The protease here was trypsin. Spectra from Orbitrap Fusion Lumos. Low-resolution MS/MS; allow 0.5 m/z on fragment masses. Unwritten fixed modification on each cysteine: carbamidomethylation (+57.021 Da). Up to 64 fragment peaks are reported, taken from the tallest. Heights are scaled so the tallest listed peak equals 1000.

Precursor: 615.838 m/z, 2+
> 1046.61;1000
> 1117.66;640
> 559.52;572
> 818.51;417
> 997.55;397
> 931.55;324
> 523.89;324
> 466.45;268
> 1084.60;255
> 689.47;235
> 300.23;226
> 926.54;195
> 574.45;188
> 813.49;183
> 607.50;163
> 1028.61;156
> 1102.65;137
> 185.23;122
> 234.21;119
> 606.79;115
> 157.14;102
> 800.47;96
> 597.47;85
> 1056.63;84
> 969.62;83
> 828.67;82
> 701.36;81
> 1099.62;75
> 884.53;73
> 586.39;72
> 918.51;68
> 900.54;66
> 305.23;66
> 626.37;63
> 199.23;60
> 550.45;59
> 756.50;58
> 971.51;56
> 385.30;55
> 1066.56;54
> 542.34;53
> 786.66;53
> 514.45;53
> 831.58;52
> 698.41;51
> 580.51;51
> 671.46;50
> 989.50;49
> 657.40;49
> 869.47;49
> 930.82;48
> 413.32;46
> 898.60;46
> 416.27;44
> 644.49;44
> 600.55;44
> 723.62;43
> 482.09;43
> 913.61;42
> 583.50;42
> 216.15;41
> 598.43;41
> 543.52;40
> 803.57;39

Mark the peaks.
* 234.21 = y2
* 305.23 = y3
* 574.45 = y5
* 689.47 = y6
* 818.51 = y7
* 931.55 = y8
* 466.45 = y8^2
* 1046.61 = y9
* 523.89 = y9^2
* 1117.66 = y10
* 559.52 = y10^2
* 185.23 = b2
* 300.23 = b3
* 413.32 = b4
* 542.34 = b5
* 657.40 = b6
* 813.49 = b7
* 926.54 = b8
* 997.55 = b9
* 1084.60 = b10
* 216.15 = y2-H2O
* 671.46 = y6-H2O
* 800.47 = y7-H2O
* 913.61 = y8-H2O
* 1028.61 = y9-H2O
* 1099.62 = y10-H2O
* 1066.56 = b10-H2O
* 157.14 = a2
* 385.30 = a4
* 514.45 = a5
* 898.60 = a8
* 969.62 = a9
* 1056.63 = a10
* 606.79 = p-H2O^2

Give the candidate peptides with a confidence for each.
* IADLEDRIASK (0.99)